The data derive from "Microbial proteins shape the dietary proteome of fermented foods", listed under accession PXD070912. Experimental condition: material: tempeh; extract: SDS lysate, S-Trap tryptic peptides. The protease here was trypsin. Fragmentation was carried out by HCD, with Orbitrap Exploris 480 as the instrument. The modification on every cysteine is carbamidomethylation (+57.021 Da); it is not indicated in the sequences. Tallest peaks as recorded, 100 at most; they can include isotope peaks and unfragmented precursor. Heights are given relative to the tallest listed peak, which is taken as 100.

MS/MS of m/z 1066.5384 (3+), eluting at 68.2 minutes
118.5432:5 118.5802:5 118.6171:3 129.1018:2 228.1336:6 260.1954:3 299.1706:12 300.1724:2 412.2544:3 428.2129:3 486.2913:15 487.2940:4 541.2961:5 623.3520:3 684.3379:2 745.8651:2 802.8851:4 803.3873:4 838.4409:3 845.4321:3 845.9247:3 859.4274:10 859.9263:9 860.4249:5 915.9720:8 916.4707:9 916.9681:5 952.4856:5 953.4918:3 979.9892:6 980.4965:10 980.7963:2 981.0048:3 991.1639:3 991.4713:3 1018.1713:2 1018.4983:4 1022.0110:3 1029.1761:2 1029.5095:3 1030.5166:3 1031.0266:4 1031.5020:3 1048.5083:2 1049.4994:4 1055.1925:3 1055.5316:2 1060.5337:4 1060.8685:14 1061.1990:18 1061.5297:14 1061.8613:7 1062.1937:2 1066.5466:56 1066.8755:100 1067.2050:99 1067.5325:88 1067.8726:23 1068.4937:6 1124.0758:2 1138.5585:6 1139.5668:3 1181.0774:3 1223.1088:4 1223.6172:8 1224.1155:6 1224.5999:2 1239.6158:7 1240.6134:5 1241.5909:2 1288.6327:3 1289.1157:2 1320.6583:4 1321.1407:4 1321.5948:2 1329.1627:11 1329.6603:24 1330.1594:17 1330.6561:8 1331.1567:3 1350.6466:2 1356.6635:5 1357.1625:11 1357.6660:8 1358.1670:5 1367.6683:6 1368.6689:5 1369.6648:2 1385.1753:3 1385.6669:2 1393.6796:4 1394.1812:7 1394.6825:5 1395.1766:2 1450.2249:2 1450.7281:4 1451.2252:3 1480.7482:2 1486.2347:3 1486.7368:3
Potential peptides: {"LNALEPDHRVESEGGLIQTWNSQHPELK": "99%"}
Modified residues: none | Chemical formula: C139H217N41O46 | Monoisotopic mass: 3196.5901 Da | Error: +1.0 ppm | Intensity explained: 47% | Neutral mass: 3196.593 Da
Fragment matches: 260.1954 = y2+; 486.2913 = y4+; 623.3520 = y5+; 838.4409 = y7+; 952.4856 = y8+; 1138.5585 = y9+; 1239.6158 = y10+; 1367.6683 = y11+; 684.3379 = y11++; 1480.7482 = y12+; 1223.1088 = y21++; 1329.1627 = y23++; 1393.6796 = y24++; 1450.2249 = y25++; 228.1336 = b2+; 299.1706 = b3+; 412.2544 = b4+; 541.2961 = b5+; 745.8651 = b13++; 802.8851 = b15++; 859.4274 = b16++; 915.9720 = b17++; 979.9892 = b18++; 1030.5166 = b19++; 1356.6635 = b24++; 129.1018 = y1-H2O+; 1350.6466 = y11-NH3+; 845.4321 = y15-H2O++; 1320.6583 = y23-NH3++; 1385.1753 = y24-NH3++; 1022.0110 = b19-NH3++; 1060.5337 = precursor-H2O+++; 1060.8685 = precursor-NH3+++; 428.2129 = int(NALE); 300.1724 = b3+ isotope; 487.2940 = y4+ isotope; 803.3873 = b15++ isotope; 859.9263 = b16++ isotope; 860.4249 = b16++ 2nd isotope; 916.4707 = b17++ isotope; 916.9681 = b17++ 2nd isotope; 953.4918 = y8+ isotope; 980.4965 = b18++ isotope; 981.0048 = b18++ 2nd isotope; 1031.0266 = b19++ isotope; 1061.1990 = precursor-NH3+++ isotope; 1061.5297 = precursor-NH3+++ 2nd isotope; 1061.8613 = precursor-NH3+++ 3rd isotope; 1139.5668 = y9+ isotope; 1223.6172 = y21++ isotope; 1224.1155 = y21++ 2nd isotope; 1240.6134 = y10+ isotope; 1329.6603 = y23++ isotope; 1330.1594 = y23++ 2nd isotope; 1330.6561 = y23++ 3rd isotope; 1357.1625 = b24++ isotope; 1357.6660 = b24++ 2nd isotope; 1358.1670 = b24++ 3rd isotope; 1368.6689 = y11+ isotope; 1369.6648 = y11+ 2nd isotope; 1385.6669 = y24-NH3++ isotope; 1394.1812 = y24++ isotope; 1394.6825 = y24++ 2nd isotope; 1395.1766 = y24++ 3rd isotope; 1450.7281 = y25++ isotope; 1451.2252 = y25++ 2nd isotope